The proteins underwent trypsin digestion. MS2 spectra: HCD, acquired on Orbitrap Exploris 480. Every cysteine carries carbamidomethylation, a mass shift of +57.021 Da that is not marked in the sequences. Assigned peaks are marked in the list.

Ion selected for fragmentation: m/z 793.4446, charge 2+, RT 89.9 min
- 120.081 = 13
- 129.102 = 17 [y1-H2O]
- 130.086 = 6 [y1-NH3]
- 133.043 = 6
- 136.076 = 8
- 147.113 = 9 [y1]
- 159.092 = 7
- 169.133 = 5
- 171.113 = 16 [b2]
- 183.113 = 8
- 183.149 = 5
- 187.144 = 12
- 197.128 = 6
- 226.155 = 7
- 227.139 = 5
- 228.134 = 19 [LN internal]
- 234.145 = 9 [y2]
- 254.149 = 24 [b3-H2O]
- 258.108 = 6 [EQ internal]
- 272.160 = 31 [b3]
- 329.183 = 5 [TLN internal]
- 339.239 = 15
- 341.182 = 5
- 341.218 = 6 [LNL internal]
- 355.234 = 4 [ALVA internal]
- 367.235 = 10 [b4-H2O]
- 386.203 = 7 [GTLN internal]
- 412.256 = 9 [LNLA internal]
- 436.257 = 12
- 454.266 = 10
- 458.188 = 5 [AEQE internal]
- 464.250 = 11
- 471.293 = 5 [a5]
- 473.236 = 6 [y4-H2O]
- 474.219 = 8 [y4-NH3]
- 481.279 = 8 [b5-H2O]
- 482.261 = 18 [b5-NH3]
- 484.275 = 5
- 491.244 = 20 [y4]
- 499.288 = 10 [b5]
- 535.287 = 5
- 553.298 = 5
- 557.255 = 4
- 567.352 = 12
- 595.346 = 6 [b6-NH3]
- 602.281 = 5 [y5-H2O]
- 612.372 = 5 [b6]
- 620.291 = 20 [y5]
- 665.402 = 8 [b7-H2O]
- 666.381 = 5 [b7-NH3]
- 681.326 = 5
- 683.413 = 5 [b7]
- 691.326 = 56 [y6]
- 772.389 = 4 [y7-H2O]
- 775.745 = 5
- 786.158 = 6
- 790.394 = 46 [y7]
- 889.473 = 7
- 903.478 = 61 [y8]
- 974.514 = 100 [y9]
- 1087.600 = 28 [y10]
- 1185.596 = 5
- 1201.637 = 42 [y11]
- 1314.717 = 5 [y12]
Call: LGTLNLALVAEQESK
Assignment confidence: firm, 99%
Competing matches: none in contention
Elemental formula: C69H120N18O24
Calculated monoisotopic mass: 1584.8723 Da
Mass error: +1.5 ppm
Share of listed intensity explained: 77%
Cleavages seen: 12 of 14
Peptide ends: one end was not made by the enzyme
Stretches of unproven order: L1-G2, Q12-E13